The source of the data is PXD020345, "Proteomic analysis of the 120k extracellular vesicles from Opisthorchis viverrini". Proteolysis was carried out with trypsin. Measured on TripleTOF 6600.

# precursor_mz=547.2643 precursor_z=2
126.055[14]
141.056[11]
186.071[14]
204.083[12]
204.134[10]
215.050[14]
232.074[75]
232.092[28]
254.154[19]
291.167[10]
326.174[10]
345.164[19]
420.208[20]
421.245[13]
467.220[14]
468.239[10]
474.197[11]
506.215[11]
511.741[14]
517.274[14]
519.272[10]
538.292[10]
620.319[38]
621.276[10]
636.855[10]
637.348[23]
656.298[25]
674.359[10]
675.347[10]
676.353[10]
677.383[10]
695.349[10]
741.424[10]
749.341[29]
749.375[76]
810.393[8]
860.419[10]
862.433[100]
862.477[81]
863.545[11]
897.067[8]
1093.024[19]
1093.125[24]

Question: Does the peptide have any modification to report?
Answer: Yes. The peptide carries the following: carbamidomethylation on C2.

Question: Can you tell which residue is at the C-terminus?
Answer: Lysine (K)

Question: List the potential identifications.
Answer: AC(+57.02)IETVESGK (0.99)

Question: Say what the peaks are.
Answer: 204.13 y2 +GK | 291.17 y3 +S | 420.21 y4 +E | 519.27 y5 +V | 620.32 y6 +T | 749.38 y7 +E | 862.43 y8 +I | 511.74 y9++ +C(+57.02) | 232.07 b2 +AC(+57.02) | 345.16 b3 +I | 474.20 b4 +E | 656.30 b6-H2O | 204.08 a2

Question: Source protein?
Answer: isocitrate dehydrogenase (NADP(+)) (T265_05892, A0A074ZJ18), residues 534 to 543 (other genes whose proteins hold it: 1).

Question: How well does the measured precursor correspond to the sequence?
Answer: Calculated m/z: 547.2633; error: +1.8 ppm.

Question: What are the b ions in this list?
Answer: b2, b3 and b4.